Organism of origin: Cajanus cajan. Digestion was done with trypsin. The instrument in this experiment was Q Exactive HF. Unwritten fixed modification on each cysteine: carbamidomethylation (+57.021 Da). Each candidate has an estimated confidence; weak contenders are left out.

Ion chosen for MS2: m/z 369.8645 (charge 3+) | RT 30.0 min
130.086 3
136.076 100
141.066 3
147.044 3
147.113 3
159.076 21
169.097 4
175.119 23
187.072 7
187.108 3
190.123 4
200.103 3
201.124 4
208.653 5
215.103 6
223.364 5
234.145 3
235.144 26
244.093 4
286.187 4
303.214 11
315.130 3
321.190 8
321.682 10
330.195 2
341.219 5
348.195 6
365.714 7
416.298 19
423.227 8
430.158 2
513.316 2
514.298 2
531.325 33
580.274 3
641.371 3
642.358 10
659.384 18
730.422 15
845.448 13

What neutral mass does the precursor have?
First m/z − 1.00728, then × 3: 1106.572 Da.

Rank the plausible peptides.
#1 YVDAQDIKR (0.99)

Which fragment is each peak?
{"imm(Y)": 136.076, "internal-DA-CO": 159.076, "y1": 175.119, "internal-DA": 187.072, "internal-VD-CO": 187.108, "internal-AQ": 200.103, "y3++": 208.653, "internal-VD": 215.103, "a2": 235.144, "internal-QD": 244.093, "y2-NH3": 286.187, "y2": 303.214, "internal-DAQ": 315.130, "y5-H2O++": 321.190, "y5-NH3++": 321.682, "y5++": 330.195, "y6++": 365.714, "y3": 416.298, "y7++": 423.227, "internal-DAQD": 430.158, "y4-H2O": 513.316, "y4-NH3": 514.298, "y4": 531.325, "y5-H2O": 641.371, "y5-NH3": 642.358, "y5": 659.384, "y6": 730.422, "y7": 845.448}

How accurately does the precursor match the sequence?
m/z calculated: 369.8646. Resulting error: -0.3 ppm.